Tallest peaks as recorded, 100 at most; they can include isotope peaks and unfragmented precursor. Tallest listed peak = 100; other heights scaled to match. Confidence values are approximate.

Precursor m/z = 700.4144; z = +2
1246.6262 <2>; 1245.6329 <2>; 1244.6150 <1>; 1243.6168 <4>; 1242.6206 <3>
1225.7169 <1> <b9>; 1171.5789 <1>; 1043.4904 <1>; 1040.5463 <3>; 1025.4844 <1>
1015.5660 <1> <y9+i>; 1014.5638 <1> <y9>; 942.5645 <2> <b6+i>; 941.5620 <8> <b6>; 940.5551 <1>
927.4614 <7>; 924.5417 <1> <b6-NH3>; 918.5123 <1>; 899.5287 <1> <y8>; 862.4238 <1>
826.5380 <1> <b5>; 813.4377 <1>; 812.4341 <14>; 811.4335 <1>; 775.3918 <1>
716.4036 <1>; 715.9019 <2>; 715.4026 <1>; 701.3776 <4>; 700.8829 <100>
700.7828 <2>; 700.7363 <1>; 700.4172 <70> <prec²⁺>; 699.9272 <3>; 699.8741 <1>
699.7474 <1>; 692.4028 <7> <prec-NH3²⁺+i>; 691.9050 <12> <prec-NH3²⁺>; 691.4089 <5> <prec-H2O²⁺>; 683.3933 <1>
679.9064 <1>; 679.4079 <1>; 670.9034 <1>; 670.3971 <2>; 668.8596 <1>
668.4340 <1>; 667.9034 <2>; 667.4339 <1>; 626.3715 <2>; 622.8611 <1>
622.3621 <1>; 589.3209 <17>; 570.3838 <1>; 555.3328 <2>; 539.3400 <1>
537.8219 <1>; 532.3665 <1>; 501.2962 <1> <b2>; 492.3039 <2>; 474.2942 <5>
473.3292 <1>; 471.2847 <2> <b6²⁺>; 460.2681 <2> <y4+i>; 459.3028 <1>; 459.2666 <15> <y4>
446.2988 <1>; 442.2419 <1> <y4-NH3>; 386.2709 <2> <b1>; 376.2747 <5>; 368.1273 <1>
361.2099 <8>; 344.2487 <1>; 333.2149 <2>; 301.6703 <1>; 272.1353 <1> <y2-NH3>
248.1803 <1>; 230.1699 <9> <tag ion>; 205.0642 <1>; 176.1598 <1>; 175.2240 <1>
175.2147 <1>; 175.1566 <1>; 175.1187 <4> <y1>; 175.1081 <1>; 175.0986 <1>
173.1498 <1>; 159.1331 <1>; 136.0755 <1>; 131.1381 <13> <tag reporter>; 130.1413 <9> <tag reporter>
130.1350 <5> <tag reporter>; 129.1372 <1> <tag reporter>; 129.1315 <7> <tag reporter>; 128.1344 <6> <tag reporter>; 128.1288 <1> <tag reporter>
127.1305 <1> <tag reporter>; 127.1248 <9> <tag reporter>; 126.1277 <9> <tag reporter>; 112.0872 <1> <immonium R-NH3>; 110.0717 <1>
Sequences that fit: {"(tmt)-RDVLIDGLNR": "90%"}
Formula: C57[13C]4H107N18[15N]O18; Precursor error: -0.3 ppm; Share of listed intensity explained: 47%; Bond coverage: 5 of 9; Protein's organism: Oceanidesulfovibrio marinus

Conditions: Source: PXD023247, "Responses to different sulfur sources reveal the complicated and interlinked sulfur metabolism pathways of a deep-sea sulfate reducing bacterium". Source organism: Oceanidesulfovibrio marinus. Conditions of this sample: run type: fraction series; strain: CS1; material: cells. Proteins were cut into peptides with trypsin. Fragmentation: HCD; instrument: Q Exactive Plus.